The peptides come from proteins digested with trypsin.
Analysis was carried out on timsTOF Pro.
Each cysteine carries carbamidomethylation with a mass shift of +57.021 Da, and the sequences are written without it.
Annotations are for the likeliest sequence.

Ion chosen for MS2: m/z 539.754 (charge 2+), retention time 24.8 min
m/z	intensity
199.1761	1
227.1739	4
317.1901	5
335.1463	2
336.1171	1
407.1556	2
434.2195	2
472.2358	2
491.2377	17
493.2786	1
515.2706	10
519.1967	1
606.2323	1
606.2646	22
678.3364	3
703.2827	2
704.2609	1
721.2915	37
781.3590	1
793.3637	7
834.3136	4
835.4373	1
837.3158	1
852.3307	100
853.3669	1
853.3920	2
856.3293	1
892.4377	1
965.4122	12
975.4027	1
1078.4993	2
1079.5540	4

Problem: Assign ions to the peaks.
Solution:
y2 +CR	335.1463
y3 +V	434.2195
y4 +G	491.2377
y5 +D	606.2646
y6 +D	721.2915
y7 +M	852.3307
y8 +I	965.4122
b2 +LI	227.1739
y6-H2O	703.2827
y6-NH3	704.2609
y7-H2O	834.3136
parent	1078.4993

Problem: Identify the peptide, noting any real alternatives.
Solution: LIMDDGVCR
Confidence: 0.99

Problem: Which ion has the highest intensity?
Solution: m/z 852.3307 is assigned as y7, that is, the last 7 residues (MDDGVCR), charge 1+.

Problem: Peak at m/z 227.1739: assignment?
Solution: m/z 227.1739: b2, the first 2 residues (LI), charge 1+.

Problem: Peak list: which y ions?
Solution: y2, y3, y4, y5, y6, y7 and y8.